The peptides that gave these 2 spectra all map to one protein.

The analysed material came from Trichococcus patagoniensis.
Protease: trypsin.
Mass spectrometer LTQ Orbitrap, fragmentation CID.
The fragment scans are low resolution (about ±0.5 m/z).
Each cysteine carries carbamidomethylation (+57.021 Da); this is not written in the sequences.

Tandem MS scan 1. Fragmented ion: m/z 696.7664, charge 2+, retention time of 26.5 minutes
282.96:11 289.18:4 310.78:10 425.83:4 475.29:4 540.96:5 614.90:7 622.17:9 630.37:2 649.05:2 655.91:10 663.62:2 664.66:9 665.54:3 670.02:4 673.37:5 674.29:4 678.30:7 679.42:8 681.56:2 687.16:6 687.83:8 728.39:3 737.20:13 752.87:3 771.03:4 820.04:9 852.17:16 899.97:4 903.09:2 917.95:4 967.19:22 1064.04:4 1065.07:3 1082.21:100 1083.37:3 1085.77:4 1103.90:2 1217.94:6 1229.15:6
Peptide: YFDDDDM[+15.9949]WNR, probability 99%
Matched peaks:
mz,ion
289.18,y2
622.17,y4
737.20,y5
852.17,y6
967.19,y7
1082.21,y8
1229.15,y9
310.78,b2
425.83,b3
540.96,b4
655.91,b5
771.03,b6
917.95,b7
1064.04,y8-H2O
899.97,b7-H2O
282.96,a2
1083.37,y8 isotope

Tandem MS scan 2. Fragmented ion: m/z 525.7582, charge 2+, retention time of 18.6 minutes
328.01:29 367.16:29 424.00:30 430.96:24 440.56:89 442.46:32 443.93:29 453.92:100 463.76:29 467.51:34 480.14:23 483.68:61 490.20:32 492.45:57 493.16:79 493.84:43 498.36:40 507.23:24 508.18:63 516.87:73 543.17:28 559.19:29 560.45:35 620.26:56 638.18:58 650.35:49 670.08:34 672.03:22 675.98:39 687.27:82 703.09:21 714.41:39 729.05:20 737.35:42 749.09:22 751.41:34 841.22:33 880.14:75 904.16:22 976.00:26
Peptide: AVMEQLGM[+15.9949]R, probability 99%
Matched peaks:
mz,ion
492.45,y4
620.26,y5
749.09,y6
880.14,y7
490.20,y8^2+
430.96,b4
559.19,b5
516.87,precursor-H2O^2+

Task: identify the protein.
Threonine--tRNA ligase (thrS, A0A2T5IQX5).

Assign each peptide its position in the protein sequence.
YFDDDDMWNR (433-442), AVMEQLGMR (568-576).

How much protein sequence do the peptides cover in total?
3% (19 of 644 residues).